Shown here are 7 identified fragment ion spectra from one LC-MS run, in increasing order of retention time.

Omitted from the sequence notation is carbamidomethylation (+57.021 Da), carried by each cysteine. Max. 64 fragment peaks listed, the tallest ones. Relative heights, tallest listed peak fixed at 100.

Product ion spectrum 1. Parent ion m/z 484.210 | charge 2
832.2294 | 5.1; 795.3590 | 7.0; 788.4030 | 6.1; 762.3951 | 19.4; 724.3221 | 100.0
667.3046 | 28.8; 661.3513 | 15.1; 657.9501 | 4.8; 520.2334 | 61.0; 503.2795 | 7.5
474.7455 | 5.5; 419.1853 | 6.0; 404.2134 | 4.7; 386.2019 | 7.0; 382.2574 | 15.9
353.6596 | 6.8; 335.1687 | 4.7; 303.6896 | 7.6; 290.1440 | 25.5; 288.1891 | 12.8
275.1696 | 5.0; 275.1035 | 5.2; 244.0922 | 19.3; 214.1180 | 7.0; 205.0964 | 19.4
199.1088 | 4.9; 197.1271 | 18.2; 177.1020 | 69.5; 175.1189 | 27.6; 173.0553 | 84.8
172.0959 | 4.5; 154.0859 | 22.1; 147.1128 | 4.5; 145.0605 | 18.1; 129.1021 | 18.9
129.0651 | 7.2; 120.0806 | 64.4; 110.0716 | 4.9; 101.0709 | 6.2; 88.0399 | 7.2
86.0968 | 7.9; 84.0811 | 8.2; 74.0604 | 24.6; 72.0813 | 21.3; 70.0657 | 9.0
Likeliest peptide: DGAGFTEDR
Certainty: secure
Close rivals: none
Source protein: biotin carboxylase (RAM_21220, A0A9R0NY31)
Annotated peaks: [(724.3221, "y6+"), (173.0553, "b2+"), (120.0806, "Imm-F"), (520.2334, "y4+"), (667.3046, "y5+"), (175.1189, "y1+"), (290.1440, "y2+"), (74.0604, "Imm-T"), (244.0922, "b3+"), (145.0605, "a2+"), (88.0399, "a1+"), (129.0651, "int. GA"), (795.3590, "y7+"), (353.6596, "y6-H2O++"), (101.0709, "int. GA-CO"), (419.1853, "y3+")]
Probable second peptide in the scan: GFTGTVEQK [z=2] - y1+ 147.1128, b2+ 205.0964, y2+ 275.1696, y3+ 404.2134, y4+ 503.2795, y6+ 661.3513, y7+ 762.3951

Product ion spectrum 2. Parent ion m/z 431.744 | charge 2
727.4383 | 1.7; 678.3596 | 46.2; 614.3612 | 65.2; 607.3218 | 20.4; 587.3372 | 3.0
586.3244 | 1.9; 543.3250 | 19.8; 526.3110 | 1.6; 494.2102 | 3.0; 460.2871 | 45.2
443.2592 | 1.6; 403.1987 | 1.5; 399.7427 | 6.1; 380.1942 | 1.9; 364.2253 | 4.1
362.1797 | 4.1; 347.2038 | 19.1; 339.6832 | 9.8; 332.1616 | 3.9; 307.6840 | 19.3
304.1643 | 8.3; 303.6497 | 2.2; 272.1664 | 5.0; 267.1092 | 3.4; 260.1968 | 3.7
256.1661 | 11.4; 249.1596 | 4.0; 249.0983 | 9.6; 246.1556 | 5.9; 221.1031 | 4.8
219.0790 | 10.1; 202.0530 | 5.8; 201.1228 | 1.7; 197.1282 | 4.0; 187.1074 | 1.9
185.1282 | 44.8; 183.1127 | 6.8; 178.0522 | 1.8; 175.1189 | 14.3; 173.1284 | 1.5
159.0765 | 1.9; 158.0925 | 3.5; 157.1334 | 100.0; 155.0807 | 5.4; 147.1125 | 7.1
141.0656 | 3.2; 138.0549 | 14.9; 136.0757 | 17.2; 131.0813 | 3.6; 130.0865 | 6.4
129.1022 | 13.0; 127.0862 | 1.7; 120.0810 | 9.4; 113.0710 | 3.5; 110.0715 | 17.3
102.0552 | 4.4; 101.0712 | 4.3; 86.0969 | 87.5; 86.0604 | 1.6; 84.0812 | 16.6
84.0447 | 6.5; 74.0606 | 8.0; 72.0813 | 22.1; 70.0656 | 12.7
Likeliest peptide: ALAM(+15.99)LTAR
Certainty: secure
Close rivals: none
Source protein: Phosphoribosylformylglycinamidine cyclo-ligase (purM, A0A9R0P7M2)
Annotated peaks: [(157.1334, "a2+"), (86.0969, "Imm-L/I"), (614.3612, "y6-CH4SO+"), (678.3596, "y6+"), (460.2871, "y4+"), (185.1282, "b2+"), (607.3218, "y5+"), (543.3250, "y5-CH4SO+"), (307.6840, "y6-CH4SO++"), (347.2038, "y3+"), (175.1189, "y1+"), (256.1661, "b3+"), (219.0790, "int. AM(+15.99)"), (339.6832, "y6++"), (304.1643, "y5++"), (74.0606, "Imm-T"), (399.7427, "prec-CH4SO++"), (246.1556, "y2+"), (272.1664, "y5-CH4SO++"), (332.1616, "int. LAM(+15.99)"), (158.0925, "y1-NH3+"), (443.2592, "y4-NH3+"), (403.1987, "b4+")]

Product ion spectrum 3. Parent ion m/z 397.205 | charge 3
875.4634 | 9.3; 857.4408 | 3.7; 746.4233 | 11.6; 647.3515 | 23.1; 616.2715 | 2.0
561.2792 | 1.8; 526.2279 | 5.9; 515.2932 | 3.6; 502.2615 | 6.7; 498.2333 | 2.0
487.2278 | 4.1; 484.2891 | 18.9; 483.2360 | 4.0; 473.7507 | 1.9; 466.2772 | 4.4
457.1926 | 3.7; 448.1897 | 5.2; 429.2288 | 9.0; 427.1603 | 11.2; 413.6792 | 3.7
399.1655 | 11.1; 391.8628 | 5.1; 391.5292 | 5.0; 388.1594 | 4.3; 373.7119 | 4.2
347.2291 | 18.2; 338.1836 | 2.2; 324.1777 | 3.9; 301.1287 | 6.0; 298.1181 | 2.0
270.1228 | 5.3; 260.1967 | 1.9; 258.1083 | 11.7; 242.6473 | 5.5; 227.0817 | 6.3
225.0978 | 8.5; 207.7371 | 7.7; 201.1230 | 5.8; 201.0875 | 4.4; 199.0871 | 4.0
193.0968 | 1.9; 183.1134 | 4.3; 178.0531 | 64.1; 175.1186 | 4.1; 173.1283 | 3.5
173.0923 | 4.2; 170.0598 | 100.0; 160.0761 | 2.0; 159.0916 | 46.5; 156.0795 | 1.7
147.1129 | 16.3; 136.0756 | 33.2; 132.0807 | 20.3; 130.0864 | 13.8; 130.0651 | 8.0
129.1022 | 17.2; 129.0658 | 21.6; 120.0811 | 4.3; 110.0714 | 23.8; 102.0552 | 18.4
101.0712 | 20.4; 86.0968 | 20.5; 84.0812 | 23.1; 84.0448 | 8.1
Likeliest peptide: WGAEVYHSLK
Certainty: secure
Close rivals: none
Source protein: Enolase (eno, A0A9R0UDF2)
Annotated peaks: [(159.0916, "Imm-W"), (136.0756, "Imm-Y"), (110.0714, "Imm-H"), (647.3515, "y5+"), (84.0812, "Imm-K-NH3"), (86.0968, "Imm-L/I"), (484.2891, "y4+"), (102.0552, "Imm-E"), (347.2291, "y3+"), (129.1022, "y1-H2O+"), (147.1129, "y1+"), (130.0864, "y1-NH3+"), (258.1083, "int. GAE"), (746.4233, "y6+"), (875.4634, "y7+"), (429.2288, "y7-H2O++"), (84.0448, "Imm-E-H2O"), (502.2615, "y9++"), (242.6473, "y4++"), (391.8628, "prec-NH3+++ iso1"), (391.5292, "prec-NH3+++"), (466.2772, "y4-H2O+"), (388.1594, "int. YHS"), (373.7119, "y6++"), (487.2278, "int. VYHS"), (324.1777, "y5++"), (857.4408, "y7-H2O+"), (338.1836, "int. HSL"), (260.1967, "y2+"), (473.7507, "y8++")]

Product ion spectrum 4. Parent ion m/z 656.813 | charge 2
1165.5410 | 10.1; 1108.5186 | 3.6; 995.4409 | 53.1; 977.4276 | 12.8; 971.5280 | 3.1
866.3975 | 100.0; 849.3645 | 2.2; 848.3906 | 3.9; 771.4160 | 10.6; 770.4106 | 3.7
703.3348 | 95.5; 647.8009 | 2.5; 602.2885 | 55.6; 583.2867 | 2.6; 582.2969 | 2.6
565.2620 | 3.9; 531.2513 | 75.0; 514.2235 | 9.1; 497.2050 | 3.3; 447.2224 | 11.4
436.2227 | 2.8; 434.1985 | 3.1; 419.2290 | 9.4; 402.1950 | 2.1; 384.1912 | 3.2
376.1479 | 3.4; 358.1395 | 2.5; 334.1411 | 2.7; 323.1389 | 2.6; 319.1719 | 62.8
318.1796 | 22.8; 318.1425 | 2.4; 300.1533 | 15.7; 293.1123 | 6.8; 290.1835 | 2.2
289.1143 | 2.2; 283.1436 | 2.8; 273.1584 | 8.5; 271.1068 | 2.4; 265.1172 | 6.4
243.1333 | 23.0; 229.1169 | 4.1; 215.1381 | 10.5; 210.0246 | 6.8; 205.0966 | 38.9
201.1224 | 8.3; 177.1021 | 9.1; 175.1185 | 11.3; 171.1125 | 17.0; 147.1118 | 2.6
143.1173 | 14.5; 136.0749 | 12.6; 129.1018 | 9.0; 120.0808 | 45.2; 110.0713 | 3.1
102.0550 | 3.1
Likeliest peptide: FGLEYTAPDGSR
Certainty: secure
Close rivals: none
Source protein: Threonine--tRNA ligase (thrS, A0A9R0UAJ9)
Annotated peaks: [(866.3975, "y8+"), (703.3348, "y7+"), (531.2513, "y5+"), (319.1719, "y3+"), (602.2885, "y6+"), (995.4409, "y9+"), (120.0808, "Imm-F"), (205.0966, "b2+"), (243.1333, "int. LE"), (318.1796, "b3+"), (171.1125, "int. GL"), (300.1533, "int. GLE"), (143.1173, "int. GL-CO"), (977.4276, "y9-H2O+"), (136.0749, "Imm-Y"), (447.2224, "b4+"), (175.1185, "y1+"), (215.1381, "int. LE-CO"), (1165.5410, "y11+"), (419.2290, "a4+"), (177.1021, "a2+"), (514.2235, "y5-NH3+"), (293.1123, "int. EY"), (265.1172, "int. YT"), (848.3906, "y8-H2O+"), (1108.5186, "y10+"), (102.0550, "Imm-E"), (434.1985, "y4+"), (647.8009, "prec-H2O++"), (849.3645, "y8-NH3+"), (290.1835, "a3+")]

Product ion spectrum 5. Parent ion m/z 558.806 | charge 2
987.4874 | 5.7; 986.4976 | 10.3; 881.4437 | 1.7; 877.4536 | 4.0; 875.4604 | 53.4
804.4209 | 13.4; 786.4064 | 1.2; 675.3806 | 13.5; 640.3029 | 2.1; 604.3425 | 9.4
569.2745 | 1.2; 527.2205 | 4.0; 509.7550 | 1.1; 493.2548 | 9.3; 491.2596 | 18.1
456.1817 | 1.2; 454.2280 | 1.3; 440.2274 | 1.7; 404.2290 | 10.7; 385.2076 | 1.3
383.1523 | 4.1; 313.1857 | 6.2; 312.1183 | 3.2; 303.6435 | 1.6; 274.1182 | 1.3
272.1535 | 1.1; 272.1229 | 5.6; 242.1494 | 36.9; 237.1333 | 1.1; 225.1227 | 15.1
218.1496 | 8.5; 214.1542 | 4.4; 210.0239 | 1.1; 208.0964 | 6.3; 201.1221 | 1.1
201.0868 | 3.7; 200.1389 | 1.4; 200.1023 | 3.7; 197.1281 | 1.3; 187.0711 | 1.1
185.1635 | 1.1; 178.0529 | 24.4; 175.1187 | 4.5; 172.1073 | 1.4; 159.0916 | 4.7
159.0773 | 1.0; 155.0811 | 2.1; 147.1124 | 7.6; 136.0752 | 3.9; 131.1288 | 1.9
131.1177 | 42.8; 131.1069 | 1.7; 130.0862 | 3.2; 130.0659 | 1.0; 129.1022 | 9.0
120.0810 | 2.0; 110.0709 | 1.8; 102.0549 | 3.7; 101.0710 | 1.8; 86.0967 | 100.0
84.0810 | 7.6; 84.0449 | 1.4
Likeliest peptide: LQAEALSWAK
Certainty: secure
Close rivals: none
Source protein: Enoyl-CoA hydratase (RAM_43120, A0A9R0P6L3)
Annotated peaks: [(86.0967, "Imm-L/I"), (875.4604, "y8+"), (242.1494, "b2+"), (491.2596, "y4+"), (225.1227, "b2-NH3+"), (675.3806, "y6+"), (804.4209, "y7+"), (404.2290, "y3+"), (986.4976, "y9-NH3+"), (604.3425, "y5+"), (493.2548, "y9-H2O++"), (129.1022, "y1-H2O+"), (218.1496, "y2+"), (84.0810, "Imm-K-NH3"), (147.1124, "y1+"), (313.1857, "b3+"), (272.1229, "int. AEA"), (159.0916, "Imm-W"), (214.1542, "a2+"), (102.0549, "Imm-E"), (201.0868, "int. AE"), (200.1023, "int. QA"), (130.0862, "y1-NH3+"), (101.0710, "Imm-Q"), (881.4437, "b8-H2O+"), (200.1389, "y2-H2O+"), (84.0449, "Imm-E-H2O"), (172.1073, "int. QA-CO"), (274.1182, "int. SW"), (385.2076, "int. AEAL"), (786.4064, "y7-H2O+"), (201.1221, "y2-NH3+")]

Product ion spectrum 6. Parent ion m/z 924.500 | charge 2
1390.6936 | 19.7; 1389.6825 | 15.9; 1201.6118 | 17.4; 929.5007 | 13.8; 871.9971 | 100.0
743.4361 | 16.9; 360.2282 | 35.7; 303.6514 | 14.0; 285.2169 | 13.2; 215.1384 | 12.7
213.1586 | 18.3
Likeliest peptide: VLFVSTGSQGEPLSALSR
Certainty: probable
Close rivals: none
Source protein: Ribonuclease J (rnj, A0A9R0UBD9)
Annotated peaks: [(360.2282, "b3+"), (1390.6936, "y14+ iso1"), (213.1586, "b2+"), (1201.6118, "y12+"), (743.4361, "y7+"), (1389.6825, "y14+"), (929.5007, "y9+")]

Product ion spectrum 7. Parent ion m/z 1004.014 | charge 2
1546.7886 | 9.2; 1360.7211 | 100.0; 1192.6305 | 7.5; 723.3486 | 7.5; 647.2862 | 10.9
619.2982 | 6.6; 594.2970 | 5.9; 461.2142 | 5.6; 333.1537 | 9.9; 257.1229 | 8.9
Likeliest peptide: GFQQWPAGSVLIEFGNTR
Certainty: probable
Close rivals: none
Source protein: Ribonuclease PH (rph, A0A9R0P4U5)
Annotated peaks: [(1360.7211, "y13+"), (647.2862, "b5+"), (333.1537, "b3+"), (1546.7886, "y14+"), (257.1229, "int. QQ"), (1192.6305, "y11+"), (723.3486, "y6+"), (619.2982, "a5+"), (594.2970, "y5+"), (461.2142, "b4+")]

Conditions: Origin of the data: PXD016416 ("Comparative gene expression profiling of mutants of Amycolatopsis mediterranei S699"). Source species: Amycolatopsis mediterranei S699. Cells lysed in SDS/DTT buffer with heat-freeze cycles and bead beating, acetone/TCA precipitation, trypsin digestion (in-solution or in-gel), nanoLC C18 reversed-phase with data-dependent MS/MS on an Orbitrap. Sample conditions: material: cells. Cleavage enzyme: trypsin. The instrument used was Q Exactive.